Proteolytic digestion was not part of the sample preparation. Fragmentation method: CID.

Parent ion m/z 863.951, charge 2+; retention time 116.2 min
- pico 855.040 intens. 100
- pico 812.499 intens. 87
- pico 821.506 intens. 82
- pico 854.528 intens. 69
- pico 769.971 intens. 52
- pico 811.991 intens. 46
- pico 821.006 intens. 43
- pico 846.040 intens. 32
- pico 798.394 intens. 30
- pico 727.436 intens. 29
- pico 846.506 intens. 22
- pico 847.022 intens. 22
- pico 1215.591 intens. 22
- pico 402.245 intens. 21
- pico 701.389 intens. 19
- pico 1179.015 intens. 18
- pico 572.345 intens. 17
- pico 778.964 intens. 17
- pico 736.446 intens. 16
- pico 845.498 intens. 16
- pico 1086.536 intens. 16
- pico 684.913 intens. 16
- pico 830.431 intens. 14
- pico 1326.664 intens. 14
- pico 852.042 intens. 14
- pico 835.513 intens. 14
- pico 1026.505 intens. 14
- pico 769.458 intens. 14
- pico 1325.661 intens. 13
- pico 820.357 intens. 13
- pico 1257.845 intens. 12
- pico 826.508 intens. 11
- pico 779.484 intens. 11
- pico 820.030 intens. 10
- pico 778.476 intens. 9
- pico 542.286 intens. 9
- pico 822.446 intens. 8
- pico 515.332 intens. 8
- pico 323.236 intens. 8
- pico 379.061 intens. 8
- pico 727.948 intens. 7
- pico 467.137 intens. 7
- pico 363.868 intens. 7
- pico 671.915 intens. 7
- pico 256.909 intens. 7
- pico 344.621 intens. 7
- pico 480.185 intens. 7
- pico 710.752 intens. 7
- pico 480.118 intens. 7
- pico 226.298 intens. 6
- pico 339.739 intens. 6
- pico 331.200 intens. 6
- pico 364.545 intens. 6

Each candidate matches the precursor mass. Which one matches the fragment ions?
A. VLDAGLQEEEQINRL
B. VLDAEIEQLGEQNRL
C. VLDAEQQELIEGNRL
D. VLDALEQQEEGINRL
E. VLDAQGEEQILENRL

VLDALEQQEEGINRL (D). Count the b and y ions that match: 4 for A, 4 for B, 5 for C, 10 for D and 3 for E.

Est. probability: 99%
Peak identities:
ion	m/z
y3	402.245
y4	515.332
y5	572.345
y6	701.389
b14^2	798.394
y7	830.431
b9	1026.505
y9	1086.536
y10	1215.591
b12	1325.661
b12 M+1	1326.664